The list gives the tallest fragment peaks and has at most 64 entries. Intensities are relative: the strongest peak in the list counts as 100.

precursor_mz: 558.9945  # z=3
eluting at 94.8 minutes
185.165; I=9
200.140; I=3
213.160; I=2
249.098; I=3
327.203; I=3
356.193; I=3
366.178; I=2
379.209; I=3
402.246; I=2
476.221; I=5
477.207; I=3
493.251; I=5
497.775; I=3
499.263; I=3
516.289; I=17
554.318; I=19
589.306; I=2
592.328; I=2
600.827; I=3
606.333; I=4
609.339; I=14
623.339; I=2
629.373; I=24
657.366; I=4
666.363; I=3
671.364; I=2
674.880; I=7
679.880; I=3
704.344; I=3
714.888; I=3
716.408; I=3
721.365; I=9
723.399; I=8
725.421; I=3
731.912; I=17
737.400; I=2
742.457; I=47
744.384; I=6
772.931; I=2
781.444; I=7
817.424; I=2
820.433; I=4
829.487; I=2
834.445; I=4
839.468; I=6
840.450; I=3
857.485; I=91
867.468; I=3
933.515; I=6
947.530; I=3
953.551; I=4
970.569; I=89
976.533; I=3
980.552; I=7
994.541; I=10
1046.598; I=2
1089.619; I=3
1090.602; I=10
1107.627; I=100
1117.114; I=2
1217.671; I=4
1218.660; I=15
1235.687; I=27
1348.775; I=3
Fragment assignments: y3 (402.246), y4 (516.289), y5 (629.373), y6 (742.457), y7 (857.485), y8 (970.569), y9 (1107.627), y9²⁺ (554.318), y10 (1235.687), y11 (1348.775), y12²⁺ (731.912), y13²⁺ (781.444), b2 (213.160), b3 (327.203), b8 (933.515), b9 (1046.598), y4-NH3 (499.263), y7-H2O (839.468), y7-NH3 (840.450), y8-NH3 (953.551), y9-H2O (1089.619), y9-NH3 (1090.602), y10-H2O (1217.671), y10-NH3 (1218.660), y10-H2O²⁺ (609.339), y12-NH3²⁺ (723.399), y13-NH3²⁺ (772.931), a2 (185.165), internal-NLQ (356.193), internal-HLD (366.178), internal-LQH (379.209), internal-NLQH (493.251)
Assignment: LVNLQHLDLLNNRL
Match confidence: very high, 99%
Elemental formula: C74H127N23O21
Explained intensity: 82%
Protein match: Leucine-rich repeat-containing protein 59 (Lrrc59, Q922Q8)
Location: 84-97
Protein's organism: Mus musculus
Specificity: one end was not made by the enzyme
Order taken from the database: N12-L14

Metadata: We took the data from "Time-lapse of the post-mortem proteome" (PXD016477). The sample is from Mus musculus. Recorded for this sample: strain: CBB6F1; material: mandible (dentary); genotype: wild type; treatment: post-mortem at 21 °C; time: 24 h post-mortem. Proteins were digested with trypsin. Acquisition instrument: Q Exactive.